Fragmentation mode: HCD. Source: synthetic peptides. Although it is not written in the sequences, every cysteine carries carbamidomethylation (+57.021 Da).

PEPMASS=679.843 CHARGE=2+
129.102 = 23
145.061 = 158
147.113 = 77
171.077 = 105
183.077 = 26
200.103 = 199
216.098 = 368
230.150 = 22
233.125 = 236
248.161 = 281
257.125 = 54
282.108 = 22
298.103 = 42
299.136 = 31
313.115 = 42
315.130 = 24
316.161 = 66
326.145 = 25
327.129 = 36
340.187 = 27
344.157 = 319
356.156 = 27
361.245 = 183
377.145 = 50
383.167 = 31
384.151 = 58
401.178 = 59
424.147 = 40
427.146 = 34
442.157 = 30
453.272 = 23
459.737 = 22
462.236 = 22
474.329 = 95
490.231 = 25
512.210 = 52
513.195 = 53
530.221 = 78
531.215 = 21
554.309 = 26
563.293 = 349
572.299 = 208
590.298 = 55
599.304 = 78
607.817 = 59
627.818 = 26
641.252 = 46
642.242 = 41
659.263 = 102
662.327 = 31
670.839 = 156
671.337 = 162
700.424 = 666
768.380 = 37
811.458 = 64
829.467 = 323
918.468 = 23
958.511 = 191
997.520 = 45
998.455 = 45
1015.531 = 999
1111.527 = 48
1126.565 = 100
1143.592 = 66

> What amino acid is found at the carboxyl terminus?
The residue is lysine (K).

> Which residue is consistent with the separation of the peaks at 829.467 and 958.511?
Spacing 129.044 -> glutamate (E), residue mass 129.043.

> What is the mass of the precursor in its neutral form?
1357.671 Da = 2 × (m/z − 1.00728).

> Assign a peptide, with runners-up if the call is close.
  SGAQGEEPELLTK | firm

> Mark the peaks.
{"129.102": "y1-H2O", "145.061": "b2", "147.113": "y1", "200.103": "internal-AQ", "216.098": "b3", "230.150": "y2-H2O", "248.161": "y2", "257.125": "internal-GAQ", "315.130": "internal-QGE", "316.161": "a4", "326.145": "b4-H2O", "327.129": "b4-NH3", "340.187": "internal-PEL", "344.157": "b4", "361.245": "y3", "383.167": "b5-H2O", "384.151": "b5-NH3", "401.178": "b5", "453.272": "internal-PELL", "474.329": "y4", "512.210": "b6-H2O", "513.195": "b6-NH3", "530.221": "b6", "563.293": "y10-H2O^2+", "572.299": "y10^2+", "599.304": "y11-NH3^2+", "607.817": "y11^2+", "627.818": "y12-NH3^2+", "641.252": "b7-H2O", "642.242": "b7-NH3", "659.263": "b7", "670.839": "prec-H2O^2+", "671.337": "prec-NH3^2+", "700.424": "y6", "811.458": "y7-H2O", "829.467": "y7", "958.511": "y8", "997.520": "y9-H2O", "1015.531": "y9", "1111.527": "b11", "1126.565": "y10-NH3", "1143.592": "y10"}

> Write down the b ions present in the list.
b2, b3, b4, b5, b6, b7 and b11.

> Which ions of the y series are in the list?
y1, y2, y3, y4, y6, y7, y8, y9, y10 and y11.